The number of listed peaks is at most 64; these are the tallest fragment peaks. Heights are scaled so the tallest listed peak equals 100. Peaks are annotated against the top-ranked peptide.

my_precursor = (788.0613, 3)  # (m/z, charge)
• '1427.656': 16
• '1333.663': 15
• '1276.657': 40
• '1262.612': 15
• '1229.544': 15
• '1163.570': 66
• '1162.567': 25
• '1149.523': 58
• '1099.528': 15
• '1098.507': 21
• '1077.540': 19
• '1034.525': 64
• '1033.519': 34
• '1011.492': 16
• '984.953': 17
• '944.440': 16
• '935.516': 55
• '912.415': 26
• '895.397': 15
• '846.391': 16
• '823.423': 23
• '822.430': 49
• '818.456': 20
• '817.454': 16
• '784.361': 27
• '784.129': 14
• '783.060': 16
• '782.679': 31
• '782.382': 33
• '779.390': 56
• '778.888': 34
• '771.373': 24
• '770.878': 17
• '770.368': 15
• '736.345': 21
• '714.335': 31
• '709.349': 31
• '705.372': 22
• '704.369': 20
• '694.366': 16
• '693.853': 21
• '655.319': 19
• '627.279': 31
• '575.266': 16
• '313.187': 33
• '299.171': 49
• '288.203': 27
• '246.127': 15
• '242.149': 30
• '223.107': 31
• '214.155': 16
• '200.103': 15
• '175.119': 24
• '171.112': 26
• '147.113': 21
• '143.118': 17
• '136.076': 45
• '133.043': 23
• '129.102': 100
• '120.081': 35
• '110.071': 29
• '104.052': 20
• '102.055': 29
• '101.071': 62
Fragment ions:
101.071 Imm-Q
102.055 Imm-E
104.052 Imm-M
110.071 Imm-H
129.102 y1-H2O
133.043 Imm-C(cam)
147.113 y1
246.127 a2
655.319 y6
709.349 b6
714.335 y13++
770.878 y14++
771.373 y14++ isotope
782.382 precursor-NH3+++
784.361 y7
822.430 b7
895.397 y8-NH3
912.415 y8
935.516 b8
1011.492 y9
1098.507 y10
1099.528 b20-H2O++
1229.544 y11
1333.663 b12-H2O
1427.656 y13
Suggested sequence: IC[+57.0215]ANHLILPTMSVQEHAGNEK
Estimated probability: 0.99
PTMs: carbamidomethylation on C2 | Elemental formula: C100H164N30O32S2 | Intensity explained: 40% | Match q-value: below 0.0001 | Observed mass: 2361.162 Da | Residues whose order the peaks leave open: I1-L6, P9-T10, H16-E20

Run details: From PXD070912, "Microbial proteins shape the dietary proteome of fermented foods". Experimental condition: material: tempeh; extract: SDS lysate, S-Trap tryptic peptides. Enzymatic digestion was performed using trypsin. For these measurements the instrument was Orbitrap Exploris 480 and fragmentation was done by HCD.